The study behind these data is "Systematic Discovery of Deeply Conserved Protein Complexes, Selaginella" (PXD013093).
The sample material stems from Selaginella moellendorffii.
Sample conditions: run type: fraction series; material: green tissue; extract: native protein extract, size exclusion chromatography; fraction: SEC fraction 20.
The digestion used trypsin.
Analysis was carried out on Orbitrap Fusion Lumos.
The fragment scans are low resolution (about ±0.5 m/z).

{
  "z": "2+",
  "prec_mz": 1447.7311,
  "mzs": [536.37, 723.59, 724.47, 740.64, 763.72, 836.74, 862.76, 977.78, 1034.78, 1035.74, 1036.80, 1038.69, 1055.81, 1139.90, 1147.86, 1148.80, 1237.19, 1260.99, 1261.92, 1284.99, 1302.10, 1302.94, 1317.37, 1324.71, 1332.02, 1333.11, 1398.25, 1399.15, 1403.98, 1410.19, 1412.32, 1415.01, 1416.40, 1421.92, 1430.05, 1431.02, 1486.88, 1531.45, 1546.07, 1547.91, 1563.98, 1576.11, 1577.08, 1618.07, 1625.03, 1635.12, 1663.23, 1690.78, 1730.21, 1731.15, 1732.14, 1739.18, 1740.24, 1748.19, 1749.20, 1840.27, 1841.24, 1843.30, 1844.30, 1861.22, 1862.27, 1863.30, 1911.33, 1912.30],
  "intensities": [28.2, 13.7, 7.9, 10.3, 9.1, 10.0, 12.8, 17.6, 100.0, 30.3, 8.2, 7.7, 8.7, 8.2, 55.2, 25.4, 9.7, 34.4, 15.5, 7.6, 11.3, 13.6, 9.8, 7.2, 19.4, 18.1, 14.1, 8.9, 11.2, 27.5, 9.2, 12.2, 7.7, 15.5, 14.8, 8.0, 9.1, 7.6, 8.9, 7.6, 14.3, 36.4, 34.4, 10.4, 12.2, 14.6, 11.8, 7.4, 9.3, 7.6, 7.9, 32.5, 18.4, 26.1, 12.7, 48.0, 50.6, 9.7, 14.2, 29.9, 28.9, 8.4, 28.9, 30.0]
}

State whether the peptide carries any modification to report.
No, none to report.

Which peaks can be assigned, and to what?
723.59 (b7-NH3+); 724.47 (b7-NH3+ iso1); 740.64 (b7+); 763.72 (y6+); 836.74 (b8-NH3+); 862.76 (y7+); 977.78 (y8+); 1034.78 (y9+); 1035.74 (y9+ iso1); 1038.69 (b10-NH3+); 1055.81 (b10+); 1139.90 (b11-NH3+); 1147.86 (y10+); 1148.80 (y10+ iso1); 1260.99 (y11+); 1261.92 (y11+ iso1); 1302.94 (b12-NH3+); 1332.02 (y12+); 1333.11 (y12+ iso1); 1430.05 (y13-NH3+); 1546.07 (b14-H2O+); 1563.98 (b14+); 1576.11 (y14+); 1577.08 (y14+ iso1); 1618.07 (b15-NH3+); 1635.12 (b15+); 1730.21 (b16-H2O+); 1739.18 (y15+); 1740.24 (y15+ iso1); 1748.19 (b16+); 1749.20 (b16+ iso1); 1840.27 (y16+); 1841.24 (y16+ iso1); 1843.30 (b17-H2O+); 1844.30 (b17-NH3+); 1861.22 (b17+); 1862.27 (b17+ iso1); 1911.33 (y17+); 1912.30 (y17+ iso1)

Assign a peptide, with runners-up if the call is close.
VIENANVIMATYEDALLGDVQVYPEK (0.99)

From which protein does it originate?
Tr-type G domain-containing protein (SELMODRAFT_411087, D8RGJ4), residues 181 to 206 (shared; other genes: 1).